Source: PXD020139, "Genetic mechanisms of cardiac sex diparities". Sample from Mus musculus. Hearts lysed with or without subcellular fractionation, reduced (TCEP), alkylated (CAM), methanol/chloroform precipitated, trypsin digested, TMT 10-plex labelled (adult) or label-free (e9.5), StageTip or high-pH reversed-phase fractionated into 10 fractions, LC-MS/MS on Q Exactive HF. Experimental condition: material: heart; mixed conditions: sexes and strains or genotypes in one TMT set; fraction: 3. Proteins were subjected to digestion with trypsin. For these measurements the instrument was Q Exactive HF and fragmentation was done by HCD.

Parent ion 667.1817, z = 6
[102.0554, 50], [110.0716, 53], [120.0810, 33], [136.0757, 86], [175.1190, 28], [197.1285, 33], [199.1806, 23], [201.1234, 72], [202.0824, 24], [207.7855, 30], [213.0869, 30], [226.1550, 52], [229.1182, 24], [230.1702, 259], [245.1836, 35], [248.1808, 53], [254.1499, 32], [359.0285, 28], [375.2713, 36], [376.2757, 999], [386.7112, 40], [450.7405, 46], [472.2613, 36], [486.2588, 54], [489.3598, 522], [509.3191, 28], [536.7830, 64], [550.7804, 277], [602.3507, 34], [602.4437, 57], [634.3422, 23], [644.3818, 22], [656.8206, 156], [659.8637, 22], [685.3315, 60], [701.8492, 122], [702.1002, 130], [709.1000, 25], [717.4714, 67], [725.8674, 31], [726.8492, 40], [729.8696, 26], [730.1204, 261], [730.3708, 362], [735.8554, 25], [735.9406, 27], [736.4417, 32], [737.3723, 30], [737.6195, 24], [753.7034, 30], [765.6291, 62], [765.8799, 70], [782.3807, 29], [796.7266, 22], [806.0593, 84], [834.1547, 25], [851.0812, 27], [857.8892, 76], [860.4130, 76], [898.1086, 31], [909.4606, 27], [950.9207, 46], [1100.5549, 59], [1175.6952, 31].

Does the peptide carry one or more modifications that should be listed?
Yes. What should be reported: a TMT 6/10/11-plex tag on the N-terminus, a TMT 6/10/11-plex tag on K16, oxidation on M21 and a TMT 6/10/11-plex tag on K30.

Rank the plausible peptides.
1. [+229.1629]-QREEQAEPDGTEDADK[+229.1629]SAYLM[+15.9949]GLNSADLLK[+229.1629] (prob. 0.99)

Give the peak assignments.
y1 at 376.2757, y2 at 489.3598, b7(2+) at 550.7804, tag ion at 230.1702, b9(2+) at 656.8206, Y immonium at 136.0757, b18(3+) at 806.0593, b19(3+) at 860.4130, b13(2+) at 857.8892, internal-DL-CO at 201.1234, y4 at 717.4714, b10(2+) at 685.3315, b7 at 1100.5549, y3 at 602.4437, b6(2+) at 486.2588, E immonium at 102.0554, b15(2+) at 950.9207, b5(2+) at 450.7405, b4(2+) at 386.7112, b11-H2O(2+) at 726.8492, y2(2+) at 245.1836, b20(3+) at 898.1086, internal-PD at 213.0869, b17(3+) at 782.3807, b11(2+) at 735.8554, internal-DL at 229.1182, internal-NS at 202.0824

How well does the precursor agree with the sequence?
Error in ppm: +6.8 (calculated m/z 667.1772).

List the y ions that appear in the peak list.
y1, y2, y3 and y4.

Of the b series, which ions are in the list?
b4, b5, b6, b7, b9, b10, b11, b13, b15, b17, b18, b19 and b20.

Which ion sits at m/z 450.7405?
The peak at m/z 450.7405 comes from b5(2+), that is, the first 5 residues (QREEQ), charge 2+.